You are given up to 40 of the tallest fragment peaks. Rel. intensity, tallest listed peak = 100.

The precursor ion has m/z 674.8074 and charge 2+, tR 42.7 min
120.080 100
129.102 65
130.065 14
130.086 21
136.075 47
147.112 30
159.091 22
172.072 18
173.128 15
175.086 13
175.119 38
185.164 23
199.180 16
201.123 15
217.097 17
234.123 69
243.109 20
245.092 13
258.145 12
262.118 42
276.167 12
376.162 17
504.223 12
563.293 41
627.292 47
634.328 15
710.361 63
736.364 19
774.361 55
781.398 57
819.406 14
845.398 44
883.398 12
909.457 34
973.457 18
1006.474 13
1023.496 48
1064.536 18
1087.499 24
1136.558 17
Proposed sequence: NFNQAFGFM[Oxidation]TR
Posterior probability: 99%
Formula: C60H85N17O17S | Intensity explained: 63% | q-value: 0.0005 | Order not shown by the fragments: N1-F2, G7-M9
Matched peaks: 175.119 -> y1+ | 276.167 -> y2+ | 627.292 -> y5+ | 774.361 -> y6+ | 845.398 -> y7+ | 973.457 -> y8+ | 1087.499 -> y9+ | 262.118 -> b2+ | 376.162 -> b3+ | 504.223 -> b4+ | 563.293 -> y5-CH4SO+ | 710.361 -> y6-CH4SO+ | 781.398 -> y7-CH4SO+ | 909.457 -> y8-CH4SO+ | 1023.496 -> y9-CH4SO+ | 245.092 -> b2-NH3+ | 234.123 -> a2+ | 243.109 -> internal-NQ | 120.080 -> imm(F)

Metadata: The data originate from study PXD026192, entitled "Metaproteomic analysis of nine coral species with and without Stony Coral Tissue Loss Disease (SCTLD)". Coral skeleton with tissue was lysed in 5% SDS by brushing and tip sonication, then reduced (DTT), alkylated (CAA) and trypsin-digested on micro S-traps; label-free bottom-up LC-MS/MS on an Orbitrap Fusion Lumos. Recorded for this sample: organism: Meandrina meandrites; material: coral nubbin (tissue with skeleton). Protease: trypsin. Spectrometer: Orbitrap Fusion Lumos.